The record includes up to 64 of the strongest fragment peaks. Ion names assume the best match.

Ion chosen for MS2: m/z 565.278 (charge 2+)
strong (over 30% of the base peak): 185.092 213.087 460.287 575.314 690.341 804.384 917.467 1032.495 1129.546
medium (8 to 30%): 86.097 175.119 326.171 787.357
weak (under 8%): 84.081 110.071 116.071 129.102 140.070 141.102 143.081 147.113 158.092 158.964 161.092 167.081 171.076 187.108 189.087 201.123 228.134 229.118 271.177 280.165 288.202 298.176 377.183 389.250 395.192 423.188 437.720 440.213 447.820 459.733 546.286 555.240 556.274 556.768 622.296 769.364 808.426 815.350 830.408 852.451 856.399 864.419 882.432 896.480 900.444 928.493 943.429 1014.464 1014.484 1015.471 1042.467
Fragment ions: 175.12 [y1], 288.20 [y2], 389.25 [y3], 460.29 [y4], 575.31 [y5], 690.34 [y6], 804.38 [y7], 917.47 [y8], 1032.50 [y9], 213.09 [b2], 326.17 [b3], 440.21 [b4], 555.24 [b5], 158.09 [y1-NH3], 271.18 [y2-NH3], 787.36 [y7-NH3], 900.44 [y8-NH3], 1014.48 [y9-H2O], 1015.47 [y9-NH3], 423.19 [b4-NH3], 185.09 [a2], 298.18 [a3], 556.27 [parent-H2O++], 556.77 [parent-NH3++], 1129.55 [parent], 201.12 [int. DL-CO], 228.13 [int. LN], 229.12 [int. DL], 86.10 [L/I immonium]
Sequence: PDLNDDATIR
Assignment confidence: 99%
Modifications: none
Intensity explained: 85%
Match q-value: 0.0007
Organism: Candidatus Nitrosocaldus
Observed mass: 1128.541 Da

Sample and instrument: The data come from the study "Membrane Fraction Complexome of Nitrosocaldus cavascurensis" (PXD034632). The sample analysed here came from Candidatus Nitrosocaldus cavascurensis. Sample details: material: cell membrane fraction; medium: freshwater medium with 1 mM ammonium chloride and 1 mM pyruvate; setting: bioreactor batch culture at 68 °C, pH 7.0; extract: n-dodecyl-beta-D-maltoside solubilized membrane proteins, blue-native PAGE gel bands. The digest was prepared with trypsin. Measurements were performed with Q Exactive HF as the instrument. The software merged each recognised isotope cluster into one peak at charge 1.